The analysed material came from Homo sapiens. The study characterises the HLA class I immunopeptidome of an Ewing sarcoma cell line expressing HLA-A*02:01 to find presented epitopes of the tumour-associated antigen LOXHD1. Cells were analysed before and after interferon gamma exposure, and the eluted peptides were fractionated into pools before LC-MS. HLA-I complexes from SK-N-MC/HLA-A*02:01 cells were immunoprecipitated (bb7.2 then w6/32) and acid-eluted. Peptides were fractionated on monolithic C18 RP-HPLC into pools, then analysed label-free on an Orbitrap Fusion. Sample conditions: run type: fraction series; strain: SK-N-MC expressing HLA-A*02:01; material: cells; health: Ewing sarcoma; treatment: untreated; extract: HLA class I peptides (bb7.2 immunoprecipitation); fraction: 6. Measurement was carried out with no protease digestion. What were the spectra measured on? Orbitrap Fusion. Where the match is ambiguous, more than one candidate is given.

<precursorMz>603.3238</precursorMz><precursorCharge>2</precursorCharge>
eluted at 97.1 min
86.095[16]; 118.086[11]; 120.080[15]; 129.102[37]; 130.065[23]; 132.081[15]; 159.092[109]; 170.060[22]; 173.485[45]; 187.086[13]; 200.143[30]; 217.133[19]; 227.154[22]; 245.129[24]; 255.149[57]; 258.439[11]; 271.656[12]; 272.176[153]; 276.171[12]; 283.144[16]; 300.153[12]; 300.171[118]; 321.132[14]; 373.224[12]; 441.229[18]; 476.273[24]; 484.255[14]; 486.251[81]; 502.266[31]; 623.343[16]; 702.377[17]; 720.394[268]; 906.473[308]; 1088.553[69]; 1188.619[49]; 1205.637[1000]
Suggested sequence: WLWPFKETV
How sure: 0.99
Calculated monoisotopic mass: 1204.6281 Da | Error: +4.1 ppm | Explained intensity: 85% | Backbone bonds with an ion: 5 of 8 | Protein: Alpha-mannosidase 2C1 (MAN2C1, Q9NTJ4) | Location: 265-273 | Taxon: Homo sapiens | Stretches of unproven order: W1-L2, K6-T8
Peak labels: y1 118.086; y4 476.273; y5 623.343; y6 720.394; y7 906.473; b2 300.171; b3 486.251; b8 1088.553; y6-H2O 702.377; a2 272.176; prec 1205.637; internal PF-CO 217.133; internal PF 245.129; internal FK 276.171; internal PFK 373.224; internal PFKE 502.266; immonium L/I 86.095; immonium F 120.080; immonium W 159.092